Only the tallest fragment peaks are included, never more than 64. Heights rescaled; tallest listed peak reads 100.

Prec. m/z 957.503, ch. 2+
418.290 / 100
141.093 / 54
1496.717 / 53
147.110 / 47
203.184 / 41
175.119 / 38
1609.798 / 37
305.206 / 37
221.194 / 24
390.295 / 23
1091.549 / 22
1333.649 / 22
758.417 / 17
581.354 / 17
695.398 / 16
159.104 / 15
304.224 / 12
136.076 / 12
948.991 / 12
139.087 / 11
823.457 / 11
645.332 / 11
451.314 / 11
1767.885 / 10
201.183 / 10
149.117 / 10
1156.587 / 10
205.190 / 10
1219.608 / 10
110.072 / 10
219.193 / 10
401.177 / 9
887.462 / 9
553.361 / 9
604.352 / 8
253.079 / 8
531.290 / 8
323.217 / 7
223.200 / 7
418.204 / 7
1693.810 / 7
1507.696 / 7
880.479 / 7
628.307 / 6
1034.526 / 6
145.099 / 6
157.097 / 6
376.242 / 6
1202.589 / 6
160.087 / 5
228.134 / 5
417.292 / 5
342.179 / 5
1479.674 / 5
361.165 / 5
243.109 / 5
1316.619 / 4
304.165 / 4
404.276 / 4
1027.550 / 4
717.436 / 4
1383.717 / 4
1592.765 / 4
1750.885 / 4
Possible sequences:
1. [+304.2054]-IYNQGFEININER (prob. 99%)
Modifications: an iTRAQ 8-plex tag on the N-terminus; Monoisotopic mass: 1912.9950 Da; Explained intensity: 52%; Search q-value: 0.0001; Source protein: Dipeptidyl peptidase 1 (C7M84_002198, A0A3R7PQ19); Position in protein: 79-91; Organism: Penaeus vannamei; Termini: one end was not made by the enzyme
Peak annotations:
136.076: immonium Y
175.119: y1
228.134: internal IN
243.109: internal NQ
304.165: y2
342.179: internal NIN
390.295: a1
401.177: y3-17
418.204: y3
418.290: b1
531.290: y4
553.361: a2
581.354: b2
628.307: y5-17
645.332: y5
695.398: b3
758.417: y6
823.457: b4
880.479: b5
887.462: y7
948.991: precursor-17^2
1027.550: b6
1034.526: y8
1091.549: y9
1156.587: b7
1202.589: y10-17
1219.608: y10
1316.619: y11-17
1333.649: y11
1383.717: b9
1479.674: y12-17
1496.717: y12

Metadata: Species: Penaeus vannamei. The peptides come from proteins digested with trypsin. Measurements were performed with Q Exactive HF as the instrument.